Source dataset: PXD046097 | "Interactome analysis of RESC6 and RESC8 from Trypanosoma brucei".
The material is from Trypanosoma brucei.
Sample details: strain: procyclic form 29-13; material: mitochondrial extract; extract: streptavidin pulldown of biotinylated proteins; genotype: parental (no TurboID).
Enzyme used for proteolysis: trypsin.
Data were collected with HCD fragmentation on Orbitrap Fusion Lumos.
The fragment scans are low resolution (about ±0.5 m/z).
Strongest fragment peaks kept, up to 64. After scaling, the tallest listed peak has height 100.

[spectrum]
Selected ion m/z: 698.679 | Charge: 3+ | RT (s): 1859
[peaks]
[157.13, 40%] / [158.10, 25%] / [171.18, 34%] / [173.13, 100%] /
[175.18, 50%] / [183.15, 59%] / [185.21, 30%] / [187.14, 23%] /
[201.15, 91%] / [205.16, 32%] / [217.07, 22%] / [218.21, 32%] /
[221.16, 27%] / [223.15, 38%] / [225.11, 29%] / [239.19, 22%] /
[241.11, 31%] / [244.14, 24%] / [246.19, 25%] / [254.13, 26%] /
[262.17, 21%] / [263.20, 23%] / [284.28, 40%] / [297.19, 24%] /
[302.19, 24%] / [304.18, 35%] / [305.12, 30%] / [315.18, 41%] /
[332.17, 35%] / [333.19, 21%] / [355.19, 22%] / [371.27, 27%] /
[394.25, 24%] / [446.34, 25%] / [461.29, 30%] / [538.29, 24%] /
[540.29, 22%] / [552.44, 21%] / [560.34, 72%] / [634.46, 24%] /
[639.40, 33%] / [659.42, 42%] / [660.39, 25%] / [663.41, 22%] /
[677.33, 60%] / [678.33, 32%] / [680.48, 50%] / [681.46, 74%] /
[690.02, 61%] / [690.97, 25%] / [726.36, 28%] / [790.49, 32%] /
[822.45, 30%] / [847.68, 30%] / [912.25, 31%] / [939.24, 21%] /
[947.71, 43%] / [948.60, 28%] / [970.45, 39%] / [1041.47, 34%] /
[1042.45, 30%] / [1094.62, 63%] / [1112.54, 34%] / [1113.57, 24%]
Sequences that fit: {"VTAEVDRYNQQLSEENAK": "90%"}
Chemical formula: C87H140N26O34
Cleavages seen: 8 of 17
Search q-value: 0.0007
Species: Trypanosoma brucei
Neutral mass: 2093.015 Da
Fragment annotation: [(218.21, "y2"), (332.17, "y3"), (461.29, "y4"), (677.33, "y6"), (790.49, "y7"), (847.68, "y14^2"), (912.25, "y15^2"), (947.71, "y16^2"), (201.15, "b2"), (939.24, "b16^2"), (183.15, "b2-18"), (254.13, "b3-18"), (173.13, "a2"), (244.14, "a3"), (678.33, "y6 13C")]